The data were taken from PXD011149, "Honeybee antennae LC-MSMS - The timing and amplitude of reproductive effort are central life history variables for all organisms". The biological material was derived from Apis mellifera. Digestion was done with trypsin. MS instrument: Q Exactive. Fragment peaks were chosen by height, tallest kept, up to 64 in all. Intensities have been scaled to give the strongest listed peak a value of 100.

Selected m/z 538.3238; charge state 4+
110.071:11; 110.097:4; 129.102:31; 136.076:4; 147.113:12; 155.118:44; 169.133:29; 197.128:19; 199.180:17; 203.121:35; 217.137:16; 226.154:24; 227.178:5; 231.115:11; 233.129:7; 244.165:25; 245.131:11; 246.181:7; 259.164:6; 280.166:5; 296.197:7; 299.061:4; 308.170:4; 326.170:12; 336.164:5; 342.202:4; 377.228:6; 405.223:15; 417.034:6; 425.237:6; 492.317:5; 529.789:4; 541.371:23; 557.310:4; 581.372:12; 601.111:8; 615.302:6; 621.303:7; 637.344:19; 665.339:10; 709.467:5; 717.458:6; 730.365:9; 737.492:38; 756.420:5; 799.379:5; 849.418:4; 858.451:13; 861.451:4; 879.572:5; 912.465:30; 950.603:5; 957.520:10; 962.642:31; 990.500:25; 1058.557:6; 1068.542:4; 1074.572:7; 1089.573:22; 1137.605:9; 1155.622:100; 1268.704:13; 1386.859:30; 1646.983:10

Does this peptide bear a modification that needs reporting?
No modifications to list.

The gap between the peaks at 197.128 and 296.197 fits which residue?
The gap is 99.069, which matches valine (V), residue mass 99.068.

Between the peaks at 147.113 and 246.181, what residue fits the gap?
The separation is 99.068, consistent with valine (V) at residue mass 99.068.

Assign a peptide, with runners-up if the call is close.
VPVAHPYPVEVPKPVPVVVK
Posterior probability: 99%

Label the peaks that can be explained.
- immonium H, 110.071
- y1-H2O+, 129.102
- immonium Y, 136.076
- y1+, 147.113
- a2+, 169.133
- b2+, 197.128
- y2+, 246.181
- b3+, 296.197
- int. VAH, 308.170
- int. PVE, 326.170
- int. PVAH, 405.223
- int. PVEV, 425.237
- int. PVPVV, 492.317
- y5+, 541.371
- int. PVAHPY, 665.339
- y7+, 737.492
- y9+, 962.642
- b10+, 1089.573
- y13+, 1386.859
- y15+, 1646.983